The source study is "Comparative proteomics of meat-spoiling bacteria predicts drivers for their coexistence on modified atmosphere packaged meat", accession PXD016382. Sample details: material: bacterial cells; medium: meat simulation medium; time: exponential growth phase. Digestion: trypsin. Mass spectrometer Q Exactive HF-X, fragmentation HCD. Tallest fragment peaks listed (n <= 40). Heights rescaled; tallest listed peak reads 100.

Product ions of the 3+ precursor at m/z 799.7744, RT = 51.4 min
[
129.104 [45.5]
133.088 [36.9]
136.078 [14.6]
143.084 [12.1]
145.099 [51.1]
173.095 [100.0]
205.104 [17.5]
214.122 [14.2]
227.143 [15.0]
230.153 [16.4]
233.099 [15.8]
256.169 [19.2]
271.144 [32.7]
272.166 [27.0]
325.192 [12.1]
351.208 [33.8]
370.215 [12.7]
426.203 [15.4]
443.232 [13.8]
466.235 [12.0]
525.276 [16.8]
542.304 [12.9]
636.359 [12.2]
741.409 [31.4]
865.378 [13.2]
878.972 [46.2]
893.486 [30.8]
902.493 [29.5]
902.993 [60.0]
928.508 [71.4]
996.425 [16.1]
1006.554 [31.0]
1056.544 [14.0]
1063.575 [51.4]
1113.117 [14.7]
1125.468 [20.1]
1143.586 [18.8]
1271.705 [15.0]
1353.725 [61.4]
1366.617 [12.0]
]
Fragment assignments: y3 +GFK = 351.21, y4 +D = 466.24, y9 = 893.49, y10 +Y = 1056.54, y11 +S = 1143.59, y13 +PL = 1353.73, y14(2+) +K = 741.41, y17(2+) +SST = 878.97, y18(2+) +V = 928.51, y20(2+) +GV = 1006.55, y21(2+) +N = 1063.58, y22(2+) +V = 1113.12, b2 +TA = 173.10, b3 +V = 272.17, b5 +NG = 443.23, b6 +V = 542.30, y1-18 = 129.10, b5-17 = 426.20, b6-17 = 525.28, a2 = 145.10, int(VN) = 214.12, int(TK) = 230.15, int(GVV) = 256.17, int(VNG) = 271.14, int(VNGV) = 370.22, immonium Y = 136.08
Top hit: TAVNGVVSSTKPLSYGGTVIDGFK
How sure: very strong, 99%
Could also be: -
Mass error: +17.8 ppm; Share of listed intensity explained: 74%; Backbone bonds with an ion: 13 of 23; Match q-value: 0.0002; Residues the ladder does not order: T1-A2, S8-T10, P12-L13, G16-I20, G22-K24